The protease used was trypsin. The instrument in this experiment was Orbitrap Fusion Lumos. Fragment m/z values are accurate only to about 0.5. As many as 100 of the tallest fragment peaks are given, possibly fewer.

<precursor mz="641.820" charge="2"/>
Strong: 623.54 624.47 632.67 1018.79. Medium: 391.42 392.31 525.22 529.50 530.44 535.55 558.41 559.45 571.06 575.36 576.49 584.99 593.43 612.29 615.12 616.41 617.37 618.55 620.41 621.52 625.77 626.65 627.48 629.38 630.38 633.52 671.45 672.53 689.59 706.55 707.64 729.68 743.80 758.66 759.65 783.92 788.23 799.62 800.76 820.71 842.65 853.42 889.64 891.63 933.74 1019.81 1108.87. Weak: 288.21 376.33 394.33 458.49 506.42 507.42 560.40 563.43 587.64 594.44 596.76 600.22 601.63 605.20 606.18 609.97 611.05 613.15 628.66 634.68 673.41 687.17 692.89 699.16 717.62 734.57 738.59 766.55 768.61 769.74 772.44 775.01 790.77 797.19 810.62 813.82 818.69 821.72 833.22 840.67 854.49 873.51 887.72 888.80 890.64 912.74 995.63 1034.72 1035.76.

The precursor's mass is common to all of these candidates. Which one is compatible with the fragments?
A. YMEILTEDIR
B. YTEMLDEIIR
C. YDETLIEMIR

Option B: YTEMLDEIIR.

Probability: 0.99
Peak identities: y2+ at 288.21, b3-H2O+ at 376.33, b3+ at 394.33, b4-H2O+ at 507.42, b4+ at 525.22, y4+ at 530.44, b5-H2O+ at 620.41, b5-H2O+ 13C at 621.52, prec-H2O++ at 632.67, y6+ at 758.66, y6+ 13C at 759.65, y7+ at 889.64, y7+ 13C at 890.64, b8+ at 995.63, y8+ at 1018.79, y8+ 13C at 1019.81, b9+ at 1108.87